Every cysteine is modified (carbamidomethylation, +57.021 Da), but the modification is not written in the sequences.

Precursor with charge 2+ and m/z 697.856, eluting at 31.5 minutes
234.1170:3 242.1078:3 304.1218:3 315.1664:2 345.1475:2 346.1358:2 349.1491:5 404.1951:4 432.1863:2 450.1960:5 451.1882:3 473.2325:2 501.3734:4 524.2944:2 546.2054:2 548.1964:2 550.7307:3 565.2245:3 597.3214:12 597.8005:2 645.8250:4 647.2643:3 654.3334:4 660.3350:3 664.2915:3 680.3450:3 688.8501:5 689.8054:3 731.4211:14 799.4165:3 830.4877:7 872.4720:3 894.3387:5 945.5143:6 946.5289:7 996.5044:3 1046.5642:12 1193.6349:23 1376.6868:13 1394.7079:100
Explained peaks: precursor = 1394.71, y10 = 1193.63, y6 = 731.42, y10(2+) = 597.32, y9 = 1046.56, y7 = 830.49, y8 = 945.51, b3 = 349.15, precursor-H2O(2+) = 688.85, b4 = 450.20, b8 = 894.34, y11(2+) = 654.33, y4 = 501.37, y11-NH3(2+) = 645.83, b5 = 565.22, b6 = 664.29, b6-NH3 = 647.26, b5-NH3 = 548.20, b4-H2O = 432.19
Proposed peptides:
- SNFTDVDDKIIK: confident, 99%
Calculated mass: 1393.7089 Da
Matched intensity: 76%
Observed mass: 1393.697 Da
Termini: one end was not made by the enzyme
Order not fixed by the main ion series: K9-K12

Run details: The digesting enzyme was trypsin.